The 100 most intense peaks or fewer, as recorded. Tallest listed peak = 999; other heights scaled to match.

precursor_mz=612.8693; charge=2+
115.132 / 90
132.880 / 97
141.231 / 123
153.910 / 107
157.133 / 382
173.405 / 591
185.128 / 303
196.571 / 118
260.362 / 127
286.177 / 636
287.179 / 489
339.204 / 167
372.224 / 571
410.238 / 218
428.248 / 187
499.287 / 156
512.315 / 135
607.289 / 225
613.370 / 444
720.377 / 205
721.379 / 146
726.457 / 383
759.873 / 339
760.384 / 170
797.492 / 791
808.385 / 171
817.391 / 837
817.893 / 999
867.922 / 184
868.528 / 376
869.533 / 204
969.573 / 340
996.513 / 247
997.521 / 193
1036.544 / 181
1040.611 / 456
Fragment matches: 372.224: y4; 726.457: y7; 797.492: y8; 868.528: y9; 969.573: y10; 1040.611: y11; 185.128: b2; 428.248: b5; 499.287: b6; 339.204: b4-H2O; 410.238: b5-H2O; 157.133: a2; 286.177: int. IAT; 869.533: y9 isotope
Assignment: AIATAALLQPGAK [99%]
Elemental formula: C55H97N15O16 | Error: +0.2 ppm | Cleavages seen: 6 of 12 | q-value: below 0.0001 | Protein: Regulator of SigK (FEAC_06470, A0A0D8FW66) | Observed mass: 1223.724 Da | Order taken from the database: A1-I2, L7-Q9, P10-K13

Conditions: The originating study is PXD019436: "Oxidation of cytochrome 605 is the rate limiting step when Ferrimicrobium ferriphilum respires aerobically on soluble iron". Origin (species): Ferrimicrobium acidiphilum DSM 19497. Sample conditions: strain: DSM 19497; material: cells. Proteins were subjected to digestion with trypsin. Instrument: Orbitrap Fusion; fragmentation: HCD.